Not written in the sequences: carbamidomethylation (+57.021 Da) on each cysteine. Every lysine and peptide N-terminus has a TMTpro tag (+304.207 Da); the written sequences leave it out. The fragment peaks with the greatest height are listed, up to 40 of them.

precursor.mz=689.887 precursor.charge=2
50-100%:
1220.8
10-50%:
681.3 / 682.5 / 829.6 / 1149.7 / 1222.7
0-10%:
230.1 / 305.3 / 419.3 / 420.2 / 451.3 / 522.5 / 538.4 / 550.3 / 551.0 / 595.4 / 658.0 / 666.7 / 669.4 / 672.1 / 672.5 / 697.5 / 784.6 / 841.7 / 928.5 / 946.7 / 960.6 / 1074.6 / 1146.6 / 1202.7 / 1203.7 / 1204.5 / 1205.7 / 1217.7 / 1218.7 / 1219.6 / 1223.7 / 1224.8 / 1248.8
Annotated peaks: [(419.3, "b1"), (420.2, "b1 iso1"), (451.3, "y1"), (522.5, "a2"), (538.4, "y2"), (550.3, "b2"), (595.4, "y3"), (669.4, "a3"), (682.5, "y4"), (697.5, "b3"), (784.6, "b4"), (829.6, "y5"), (928.5, "b6"), (960.6, "y6")]
First choice: NMFSGSK [99%]
Mods: only the fixed ones; Molecular formula: C48[13C]14H101N11[15N]4O17S; Calculated monoisotopic mass: 1377.7572 Da; Explained intensity: 26%; Bond coverage: 6 of 6; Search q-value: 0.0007; Order taken from the database: none

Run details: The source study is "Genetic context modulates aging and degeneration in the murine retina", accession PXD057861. Sample species: Mus musculus. Proteins were cut into peptides with trypsin. The instrument was Orbitrap Eclipse, and the fragmentation method was CID. The fragment scans are low resolution (about ±0.5 m/z).